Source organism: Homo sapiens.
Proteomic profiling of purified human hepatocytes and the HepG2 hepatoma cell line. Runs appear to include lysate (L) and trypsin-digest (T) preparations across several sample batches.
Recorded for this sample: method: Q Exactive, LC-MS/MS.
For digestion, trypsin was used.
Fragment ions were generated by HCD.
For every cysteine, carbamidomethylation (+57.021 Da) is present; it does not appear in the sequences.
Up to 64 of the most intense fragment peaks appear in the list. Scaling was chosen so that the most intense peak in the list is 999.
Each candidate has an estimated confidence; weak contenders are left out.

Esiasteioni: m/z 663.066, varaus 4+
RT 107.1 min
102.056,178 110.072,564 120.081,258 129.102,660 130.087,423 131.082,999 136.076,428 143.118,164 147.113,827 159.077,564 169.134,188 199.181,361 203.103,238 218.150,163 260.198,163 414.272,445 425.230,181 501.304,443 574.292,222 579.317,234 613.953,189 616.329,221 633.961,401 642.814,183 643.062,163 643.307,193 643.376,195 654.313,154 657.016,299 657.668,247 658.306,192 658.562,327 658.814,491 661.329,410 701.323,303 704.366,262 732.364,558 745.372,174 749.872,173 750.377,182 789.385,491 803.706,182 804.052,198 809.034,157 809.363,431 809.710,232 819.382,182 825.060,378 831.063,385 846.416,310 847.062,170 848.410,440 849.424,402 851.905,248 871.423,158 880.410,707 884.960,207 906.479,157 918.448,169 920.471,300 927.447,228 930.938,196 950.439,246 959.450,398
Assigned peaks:
ion	m/z
y1 +K	147.113
y2 +L	260.198
y4 +PG	414.272
y5 +S	501.304
y6 +D	616.329
y7 +E	745.372
y8 +T	846.416
y12²⁺	749.872
y14²⁺ +GM(ox)	851.905
y15²⁺ +G	880.410
y16²⁺ +T	930.938
y17²⁺ +G	959.450
y23³⁺	831.063
b2 +SA	159.077
b6	574.292
b7 +S	661.329
b8 +A	732.364
b9 +G	789.385
y1-H2O	129.102
y1-NH3	130.087
y15-CH4SO²⁺	848.410
y17-CH4SO²⁺	927.447
y17-H2O²⁺	950.439
a2	131.082
a8	704.366
p-H2O⁴⁺	658.562
p-NH3⁴⁺	658.814
internal TT	203.103
Imm-E	102.056
Imm-F	120.081
Imm-Y	136.076
y12²⁺ M+1	750.377
Interpretation: SAGRTTSAGTGGM(ox)WRFYTEDSPGLK (99%)
Chemical formula: C113H173N33O39S; Explained intensity: 61%; Backbone bonds with an ion: 15 of 24; Precursor neutral mass: 2648.235 Da; Stretches of unproven order: S1-A2, G3-T6, G12-M13, W14-Y17, P22-G23